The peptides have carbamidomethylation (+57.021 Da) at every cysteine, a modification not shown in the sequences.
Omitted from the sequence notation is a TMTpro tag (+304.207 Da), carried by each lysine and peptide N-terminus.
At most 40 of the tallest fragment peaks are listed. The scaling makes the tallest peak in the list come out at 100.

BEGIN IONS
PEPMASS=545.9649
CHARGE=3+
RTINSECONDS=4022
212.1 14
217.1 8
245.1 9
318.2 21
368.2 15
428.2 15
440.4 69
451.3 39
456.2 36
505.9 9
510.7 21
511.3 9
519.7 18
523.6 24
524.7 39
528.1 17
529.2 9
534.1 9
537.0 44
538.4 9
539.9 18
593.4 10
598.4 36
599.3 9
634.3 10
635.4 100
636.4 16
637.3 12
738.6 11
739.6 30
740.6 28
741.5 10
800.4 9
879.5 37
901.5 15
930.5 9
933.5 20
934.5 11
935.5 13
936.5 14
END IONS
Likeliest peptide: TCAYTHFK - 0.99
Modified residues: only the fixed ones; Chemical formula: C62[13C]14H116N14[15N]4O19S; Explained intensity: 21%; Backbone bonds with an ion: 4 of 7; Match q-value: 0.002; Protein: Protein MCM10 homolog (MCM10, Q7L590); Location: 785-792; Protein's organism: Homo sapiens; Observed mass: 1634.873 Da; Residues whose order the peaks leave open: T1-Y4
Fragment assignments: {"y3++": 368.2, "y1": 451.3, "b6-H2O++": 510.7, "b6++": 519.7, "a2": 538.4, "b7++": 593.4, "y2": 598.4, "y2 iso1": 599.3, "b4": 800.4, "b5": 901.5}

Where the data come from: Material from Homo sapiens was analysed. The sample: strain: HEK293; material: streptavidin pulldown of cell lysate; extract: biotinylated proteins (BASU proximity labelling, streptavidin enrichment); mixed conditions: ZIKV sfRNA-BoxB or control RNA motif, Zika virus or mock infection. The enzyme used for digestion was trypsin. Measured on Q Exactive HF (CID). Fragments were measured at unit resolution, so match them within 0.5 m/z.